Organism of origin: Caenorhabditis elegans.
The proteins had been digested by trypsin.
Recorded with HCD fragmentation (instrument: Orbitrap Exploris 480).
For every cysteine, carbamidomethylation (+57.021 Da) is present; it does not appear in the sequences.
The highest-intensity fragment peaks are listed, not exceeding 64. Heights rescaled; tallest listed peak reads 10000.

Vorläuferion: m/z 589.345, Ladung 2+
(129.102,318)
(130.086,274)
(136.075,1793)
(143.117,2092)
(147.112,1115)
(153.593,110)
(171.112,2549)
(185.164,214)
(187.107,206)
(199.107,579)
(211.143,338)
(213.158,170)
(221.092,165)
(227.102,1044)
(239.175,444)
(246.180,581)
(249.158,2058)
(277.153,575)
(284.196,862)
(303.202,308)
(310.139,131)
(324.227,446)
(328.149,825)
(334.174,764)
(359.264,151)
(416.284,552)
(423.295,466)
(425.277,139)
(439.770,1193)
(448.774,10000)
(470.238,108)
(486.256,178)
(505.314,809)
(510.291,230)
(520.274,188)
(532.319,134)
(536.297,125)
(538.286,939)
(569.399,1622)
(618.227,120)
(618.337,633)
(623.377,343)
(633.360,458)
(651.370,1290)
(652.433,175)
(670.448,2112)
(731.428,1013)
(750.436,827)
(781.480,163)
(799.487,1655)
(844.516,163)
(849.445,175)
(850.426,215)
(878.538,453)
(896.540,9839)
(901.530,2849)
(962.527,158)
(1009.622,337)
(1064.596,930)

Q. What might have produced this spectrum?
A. IYGLLSDIGVK (99%)

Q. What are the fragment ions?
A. 147.11: y1, 246.18: y2, 303.20: y3, 416.28: y4, 618.34: y6, 731.43: y7, 844.52: y8, 901.53: y9, 1064.60: y10, 277.15: b2, 334.17: b3, 129.10: y1-H2O, 130.09: y1-NH3, 249.16: a2, 284.20: internal-GLL, 136.08: Imm-Y